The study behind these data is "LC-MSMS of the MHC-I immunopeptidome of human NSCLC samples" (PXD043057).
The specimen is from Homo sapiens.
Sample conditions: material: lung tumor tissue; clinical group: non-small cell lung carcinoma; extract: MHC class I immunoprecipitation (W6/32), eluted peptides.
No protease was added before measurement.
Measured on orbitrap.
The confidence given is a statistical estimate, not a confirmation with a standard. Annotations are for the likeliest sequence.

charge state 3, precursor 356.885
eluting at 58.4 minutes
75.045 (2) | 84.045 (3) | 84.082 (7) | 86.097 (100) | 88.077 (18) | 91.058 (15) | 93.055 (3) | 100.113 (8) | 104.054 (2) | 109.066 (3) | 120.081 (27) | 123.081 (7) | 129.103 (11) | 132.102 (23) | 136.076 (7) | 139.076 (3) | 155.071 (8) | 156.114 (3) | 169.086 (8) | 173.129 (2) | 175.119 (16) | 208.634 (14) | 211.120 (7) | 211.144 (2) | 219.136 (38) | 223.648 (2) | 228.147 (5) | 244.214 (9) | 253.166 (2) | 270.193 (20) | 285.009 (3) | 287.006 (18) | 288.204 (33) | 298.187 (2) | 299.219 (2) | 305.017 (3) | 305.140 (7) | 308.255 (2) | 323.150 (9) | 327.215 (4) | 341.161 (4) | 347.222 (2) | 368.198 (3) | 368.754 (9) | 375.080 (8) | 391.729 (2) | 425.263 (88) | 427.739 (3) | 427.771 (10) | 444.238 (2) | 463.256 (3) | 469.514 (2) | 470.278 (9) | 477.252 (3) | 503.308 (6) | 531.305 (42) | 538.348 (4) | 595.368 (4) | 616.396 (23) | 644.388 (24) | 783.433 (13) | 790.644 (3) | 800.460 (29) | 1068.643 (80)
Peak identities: 86.097 is imm(L/I), 120.081 is imm(F), 175.119 is y1, 211.120 is b2-17, 228.147 is b2, 270.193 is y2-18, 288.204 is y2, 298.187 is y5^2, 299.219 is a3, 327.215 is b3, 425.263 is y3, 503.308 is a5, 531.305 is b5, 538.348 is y4, 595.368 is y5, 616.396 is a6, 644.388 is b6, 1068.643 is precursor
Best hit: ARVFGLHLR
Reliability: 99%
Mods: none
Monoisotopic mass: 1067.6352 Da
Share of listed intensity explained: 59%
Bonds covered: 7 of 8
Organism: Homo sapiens
Neutral mass: 1067.633 Da